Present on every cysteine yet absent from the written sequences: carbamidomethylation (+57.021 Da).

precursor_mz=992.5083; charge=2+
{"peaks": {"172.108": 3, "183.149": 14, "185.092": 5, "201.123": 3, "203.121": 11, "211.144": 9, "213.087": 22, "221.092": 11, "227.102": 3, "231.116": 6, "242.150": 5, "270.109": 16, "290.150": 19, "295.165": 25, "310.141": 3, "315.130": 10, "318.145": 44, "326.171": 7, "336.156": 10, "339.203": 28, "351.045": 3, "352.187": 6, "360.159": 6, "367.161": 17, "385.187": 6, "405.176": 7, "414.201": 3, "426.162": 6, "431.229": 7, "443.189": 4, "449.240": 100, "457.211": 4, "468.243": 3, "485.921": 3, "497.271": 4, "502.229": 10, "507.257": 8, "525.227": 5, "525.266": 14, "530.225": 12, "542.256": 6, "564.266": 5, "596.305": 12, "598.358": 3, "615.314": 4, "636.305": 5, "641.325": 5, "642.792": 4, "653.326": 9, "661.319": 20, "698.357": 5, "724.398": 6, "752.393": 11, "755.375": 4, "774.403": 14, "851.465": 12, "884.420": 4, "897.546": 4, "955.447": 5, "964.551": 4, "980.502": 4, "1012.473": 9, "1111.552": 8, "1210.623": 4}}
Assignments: 295.17 [y2], 352.19 [y3], 449.24 [y4], 564.27 [y5], 661.32 [y6], 774.40 [y7], 231.12 [b2], 360.16 [b3], 457.21 [b4], 698.36 [b6], 755.38 [b7], 884.42 [b8], 955.45 [b9], 1012.47 [b10], 1111.55 [b11], 1210.62 [b12], 431.23 [y4-H2O], 203.12 [a2], 270.11 [int. DPG], 310.14 [int. PDP], 315.13 [int. QGE], 318.15 [int. PGY], 326.17 [int. VEP], 339.20 [int. PIQ], 367.16 [int. PDPG], 468.24 [int. EPIQ], 525.27 [int. PIQGE], 530.23 [int. PDPGY], 596.31 [int. PIQGEA]
Suggested sequence: MVEPIQGEAGVVLPDPGYL
P(correct): 99%
Chemical formula: C90H142N20O28S; Theoretical neutral mass: 1983.0023 Da; Error: -0.1 ppm; Backbone bonds with an ion: 15 of 18; Protein: Probable ornithine aminotransferase, mitochondrial (oatr-1, Q18040); Protein's organism: Caenorhabditis elegans

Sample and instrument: The material is from Caenorhabditis elegans. Protease: chymotrypsin.